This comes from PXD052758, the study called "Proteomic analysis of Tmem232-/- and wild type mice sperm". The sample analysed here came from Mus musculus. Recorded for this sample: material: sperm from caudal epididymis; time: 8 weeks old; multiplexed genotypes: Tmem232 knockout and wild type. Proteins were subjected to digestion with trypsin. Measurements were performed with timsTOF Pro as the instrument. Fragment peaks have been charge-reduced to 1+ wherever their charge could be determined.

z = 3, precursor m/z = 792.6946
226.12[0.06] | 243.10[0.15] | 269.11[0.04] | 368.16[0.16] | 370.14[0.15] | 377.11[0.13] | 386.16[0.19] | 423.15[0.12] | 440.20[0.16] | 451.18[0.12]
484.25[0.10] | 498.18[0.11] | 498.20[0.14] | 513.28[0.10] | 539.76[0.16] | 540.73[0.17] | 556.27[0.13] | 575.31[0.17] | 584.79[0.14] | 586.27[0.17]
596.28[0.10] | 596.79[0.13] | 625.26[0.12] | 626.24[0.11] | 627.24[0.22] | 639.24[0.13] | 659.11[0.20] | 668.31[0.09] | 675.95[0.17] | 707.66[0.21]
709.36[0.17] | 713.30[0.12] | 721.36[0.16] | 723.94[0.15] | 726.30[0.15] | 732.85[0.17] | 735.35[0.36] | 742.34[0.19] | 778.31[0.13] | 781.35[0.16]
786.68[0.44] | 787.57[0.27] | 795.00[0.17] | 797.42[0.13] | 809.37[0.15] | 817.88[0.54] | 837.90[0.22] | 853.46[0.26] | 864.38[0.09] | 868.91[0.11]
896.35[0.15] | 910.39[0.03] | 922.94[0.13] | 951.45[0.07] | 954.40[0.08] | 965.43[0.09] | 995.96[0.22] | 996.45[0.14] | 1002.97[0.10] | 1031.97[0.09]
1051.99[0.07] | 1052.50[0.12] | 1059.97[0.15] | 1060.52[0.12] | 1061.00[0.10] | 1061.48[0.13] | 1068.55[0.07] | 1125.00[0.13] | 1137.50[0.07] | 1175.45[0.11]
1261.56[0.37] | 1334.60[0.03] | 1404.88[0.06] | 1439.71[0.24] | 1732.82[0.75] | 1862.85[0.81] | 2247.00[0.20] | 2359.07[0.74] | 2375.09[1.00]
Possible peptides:
* QEQQEVGDKPSAGASEC[Carbamidomethyl]TVAER, 0.90
Mods: carbamidomethylation on C17
Elemental formula: C94H154N30O40S
Mass error: -1.7 ppm
Explained intensity: 27%
Cleavages seen: 8 of 21
Observed mass: 2375.062 Da
Marked peaks: 575.31 y5 | 735.35 y6 | 864.38 y7 | 1334.60 y13 | 817.88 y16(2+) | 1862.85 y18 | 995.96 y19(2+) | 1059.97 y20(2+) | 742.34 b6 | 1061.48 y10-H2O | 809.37 y16-NH3(2+) | 922.94 y18-H2O(2+) | 368.16 b3-H2O | 625.26 b5-H2O | 626.24 b5-NH3 | 781.35 b7-H2O | 786.68 precursor-H2O(3+)